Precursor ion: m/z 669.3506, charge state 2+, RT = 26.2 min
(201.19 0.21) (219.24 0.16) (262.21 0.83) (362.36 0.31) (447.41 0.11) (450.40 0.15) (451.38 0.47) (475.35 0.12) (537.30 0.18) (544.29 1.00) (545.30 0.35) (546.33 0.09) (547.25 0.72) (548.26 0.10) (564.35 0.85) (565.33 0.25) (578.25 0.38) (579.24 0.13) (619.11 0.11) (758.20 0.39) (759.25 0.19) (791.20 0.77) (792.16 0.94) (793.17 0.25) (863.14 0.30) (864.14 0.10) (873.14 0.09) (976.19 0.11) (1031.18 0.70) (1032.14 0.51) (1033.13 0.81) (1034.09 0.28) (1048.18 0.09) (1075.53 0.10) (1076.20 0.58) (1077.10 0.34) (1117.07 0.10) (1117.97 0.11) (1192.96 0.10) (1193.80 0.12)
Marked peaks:
- y2 +SR, 262.21
- y5 +GLD, 547.25
- y9, 863.14
- y10 +L, 976.19
- b1 +[iTRAQ8plex]-G, 362.36
- b2 +L, 475.35
- b4 +GS, 619.11
- b6 +GD, 791.20
- b9 +GLD, 1076.20
- a2, 447.41
- y5 isotope, 548.26
- y9 isotope, 864.14
- b9 isotope, 1077.10
Rank 1: [iTRAQ8plex]-GLGSGDGLDSR 99%
Precursor error: -1.7 ppm | Bond coverage: 5 of 10 | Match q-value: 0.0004 | Protein match: E3 ubiquitin-protein ligase RNF34 (Rnf34, Q6AYH3) | Measured neutral mass: 1336.687 Da | Residues whose order the peaks leave open: G3-S4, G5-D6, G7-D9, S10-R11

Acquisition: The specimen is from Rattus rattus. The sample: material: INS-1E insulinoma cells; strain: INS-1E. Protein digestion was performed with trypsin. MS instrument: LTQ Orbitrap Velos | fragmentation: CID. Fragment masses are of low resolution, good to about 0.5 m/z.